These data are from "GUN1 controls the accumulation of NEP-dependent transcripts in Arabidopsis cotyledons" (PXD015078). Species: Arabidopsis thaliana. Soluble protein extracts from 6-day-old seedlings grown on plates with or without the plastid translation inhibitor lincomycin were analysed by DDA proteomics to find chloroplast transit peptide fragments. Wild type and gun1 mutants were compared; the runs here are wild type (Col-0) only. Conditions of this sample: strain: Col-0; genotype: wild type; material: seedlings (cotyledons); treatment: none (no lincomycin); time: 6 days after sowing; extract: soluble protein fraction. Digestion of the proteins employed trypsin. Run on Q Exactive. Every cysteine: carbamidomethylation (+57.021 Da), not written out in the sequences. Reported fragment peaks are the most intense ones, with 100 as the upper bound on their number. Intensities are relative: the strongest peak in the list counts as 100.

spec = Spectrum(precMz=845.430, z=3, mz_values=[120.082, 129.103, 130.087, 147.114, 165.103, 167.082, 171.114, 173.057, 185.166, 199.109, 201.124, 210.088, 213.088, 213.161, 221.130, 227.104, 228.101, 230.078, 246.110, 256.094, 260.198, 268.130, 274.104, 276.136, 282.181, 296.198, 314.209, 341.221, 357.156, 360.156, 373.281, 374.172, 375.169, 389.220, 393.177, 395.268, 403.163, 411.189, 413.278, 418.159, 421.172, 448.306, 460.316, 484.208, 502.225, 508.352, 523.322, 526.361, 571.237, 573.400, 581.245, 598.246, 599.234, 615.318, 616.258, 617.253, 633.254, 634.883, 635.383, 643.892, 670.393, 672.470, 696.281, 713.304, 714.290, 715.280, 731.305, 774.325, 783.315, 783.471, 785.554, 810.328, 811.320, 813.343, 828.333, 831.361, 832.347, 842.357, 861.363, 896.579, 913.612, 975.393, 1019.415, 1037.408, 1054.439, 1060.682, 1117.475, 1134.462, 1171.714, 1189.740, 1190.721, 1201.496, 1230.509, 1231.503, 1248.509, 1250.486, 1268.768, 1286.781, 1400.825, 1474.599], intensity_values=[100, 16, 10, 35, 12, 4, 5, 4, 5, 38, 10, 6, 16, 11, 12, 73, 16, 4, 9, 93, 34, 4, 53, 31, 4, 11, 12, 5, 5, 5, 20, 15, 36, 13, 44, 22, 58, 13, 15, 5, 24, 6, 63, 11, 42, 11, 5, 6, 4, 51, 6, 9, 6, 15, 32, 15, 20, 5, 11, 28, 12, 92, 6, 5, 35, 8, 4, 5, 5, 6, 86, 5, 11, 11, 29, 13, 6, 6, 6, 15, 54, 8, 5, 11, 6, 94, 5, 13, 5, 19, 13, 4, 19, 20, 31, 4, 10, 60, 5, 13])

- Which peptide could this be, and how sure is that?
  N(deam)GTFPDPTSTDNPEFQIVLSIIK, probability 0.98

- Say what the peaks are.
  [(120.082, "imm. F"), (129.103, "y1-H2O"), (130.087, "y1-NH3"), (147.114, "y1"), (171.114, "internal-PT-CO"), (173.057, "b2"), (185.166, "internal-IV-CO"), (199.109, "internal-PT"), (201.124, "internal-LS"), (213.088, "internal-PD"), (213.161, "internal-IV"), (227.104, "internal-PE"), (230.078, "internal-DN"), (246.110, "a3"), (256.094, "b3-H2O"), (260.198, "y2"), (274.104, "b3"), (276.136, "internal-FQ"), (296.198, "internal-LSI-H2O"), (314.209, "internal-LSI"), (341.221, "internal-QIV"), (360.156, "internal-FPD"), (373.281, "y3"), (374.172, "internal-PEF"), (389.220, "internal-FQI"), (393.177, "a4"), (403.163, "b4-H2O"), (411.189, "internal-PDPT"), (413.278, "internal-IVLS"), (418.159, "internal-STDN"), (421.172, "b4"), (448.306, "y8-H2O 2+"), (460.316, "y4"), (573.400, "y5"), (615.318, "internal-PEFQI"), (616.258, "internal-PTSTDN"), (633.254, "b6"), (634.883, "y11-H2O 2+"), (635.383, "y11-NH3 2+"), (643.892, "y11 2+"), (672.470, "y6"), (785.554, "y7"), (813.343, "b8-H2O"), (831.361, "b8"), (896.579, "y8-NH3"), (913.612, "y8"), (1060.682, "y9"), (1134.462, "b11"), (1171.714, "y10-H2O"), (1189.740, "y10"), (1230.509, "b12-H2O"), (1231.503, "b12-H2O 13C"), (1248.509, "b12"), (1268.768, "y11-H2O"), (1286.781, "y11"), (1400.825, "y12"), (1474.599, "b14")]

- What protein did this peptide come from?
  Adenosylhomocysteinase 2 (SAHH2, Q9LK36), residues 160 to 182.

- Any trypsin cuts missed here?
  It has none.